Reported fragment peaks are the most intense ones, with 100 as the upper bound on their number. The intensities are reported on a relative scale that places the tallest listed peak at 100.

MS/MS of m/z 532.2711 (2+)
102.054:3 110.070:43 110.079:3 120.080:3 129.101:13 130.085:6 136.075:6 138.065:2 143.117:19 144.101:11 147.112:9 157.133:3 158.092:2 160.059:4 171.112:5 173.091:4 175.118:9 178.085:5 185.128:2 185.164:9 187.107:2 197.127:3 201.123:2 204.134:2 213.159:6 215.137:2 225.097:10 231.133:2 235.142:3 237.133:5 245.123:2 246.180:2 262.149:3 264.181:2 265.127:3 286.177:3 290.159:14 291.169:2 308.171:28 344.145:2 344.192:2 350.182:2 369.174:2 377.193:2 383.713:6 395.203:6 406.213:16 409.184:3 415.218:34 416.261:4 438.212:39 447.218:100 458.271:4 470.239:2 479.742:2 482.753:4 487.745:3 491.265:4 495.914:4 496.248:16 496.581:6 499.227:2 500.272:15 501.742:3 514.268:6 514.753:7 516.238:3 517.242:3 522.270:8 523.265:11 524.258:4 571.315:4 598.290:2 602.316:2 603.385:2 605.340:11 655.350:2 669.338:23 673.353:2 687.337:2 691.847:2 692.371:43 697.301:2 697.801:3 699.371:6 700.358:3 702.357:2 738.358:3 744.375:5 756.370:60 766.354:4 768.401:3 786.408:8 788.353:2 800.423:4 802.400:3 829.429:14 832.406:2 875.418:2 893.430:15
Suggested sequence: AVHSFLM[Oxidation]SR, 99%
Chemical formula: C46H74N14O13S | Monoisotopic mass: 1062.5280 Da | Explained intensity: 67% | Bonds covered: 7 of 8 | From protein: Diamine oxidase [copper-containing] (Aoc1, Q8JZQ5) | Protein's organism: Mus musculus | Residues the ladder does not order: A1-V2
Annotated peaks:
447.218  y7^2
756.370  y6
692.371  y6-64
110.070  immonium H
438.212  y7-18^2
415.218  y7-64^2
308.171  b3
669.338  y5
143.117  a2
893.430  y7
500.272  precursor-64^2
290.159  b3-18
829.429  y7-64
523.265  precursor-18^2
605.340  y5-64
225.097  int(HS)
175.118  y1
522.270  y4
395.203  b4
171.112  b2
237.133  int(VH)
458.271  y4-64
524.258  b5-18
738.358  y6-18
409.184  y3
487.745  y8-18^2
802.400  b7
120.080  immonium F
262.149  y2
377.193  b4-18
245.123  y2-17
875.418  y7-18
655.350  b6
158.092  y1-17

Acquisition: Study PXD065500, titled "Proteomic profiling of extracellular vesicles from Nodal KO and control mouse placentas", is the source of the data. Taxon: Mus musculus. Recorded for this sample: material: placental extracellular vesicles; time: embryonic day 10.5; extract: size exclusion chromatography EVs, gel band. Protein cleavage by trypsin. The instrument was Orbitrap Fusion.